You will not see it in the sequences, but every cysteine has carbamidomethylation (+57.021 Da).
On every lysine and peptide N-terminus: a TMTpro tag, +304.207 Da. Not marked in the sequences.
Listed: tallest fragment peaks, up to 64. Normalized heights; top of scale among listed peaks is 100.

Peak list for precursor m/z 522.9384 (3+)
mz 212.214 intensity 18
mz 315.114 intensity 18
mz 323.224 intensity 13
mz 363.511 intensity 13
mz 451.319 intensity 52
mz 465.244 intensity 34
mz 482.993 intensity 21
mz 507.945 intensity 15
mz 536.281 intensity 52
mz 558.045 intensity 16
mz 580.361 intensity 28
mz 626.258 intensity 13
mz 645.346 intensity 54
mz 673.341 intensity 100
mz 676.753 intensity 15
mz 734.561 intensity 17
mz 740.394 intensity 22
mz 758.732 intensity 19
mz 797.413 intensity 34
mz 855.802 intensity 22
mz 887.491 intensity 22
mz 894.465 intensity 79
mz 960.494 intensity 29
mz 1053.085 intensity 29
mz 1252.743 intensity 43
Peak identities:
451.32: y_1 +K
580.36: y_2 +E
740.39: y_3 +C
797.41: y_4 +G
894.47: y_5 +P
465.24: b_1 +C
536.28: b_2 +A
673.34: b_3 +H
645.35: a_3
315.11: int PGC
First choice: CAHPGCEK
Confidence in the match: very strong
Modified residues: only the fixed ones
Elemental formula: C53[13C]14H109N15[15N]4O19S2
Calculated mass: 1565.7940 Da
Precursor mass error: -0.4 ppm
Share of listed intensity explained: 61%
Bonds covered: 7 of 7
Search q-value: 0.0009
Protein match: Zinc finger protein 384 (ZNF384, Q8TF68)
Position in protein: 375-382
Measured neutral mass: 1565.793 Da
Residues the ladder does not order: none

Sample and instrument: The sample derives from Homo sapiens. Recorded for this sample: run type: fraction series; extract: whole proteome (no phospho-enrichment); tmt channels: vehicle (DMSO) or ALK inhibitor (AL1), monoculture or coculture with fibroblasts, 4 replicates each; fraction: 12. Proteins were cut into peptides with trypsin. Instrument = Q Exactive.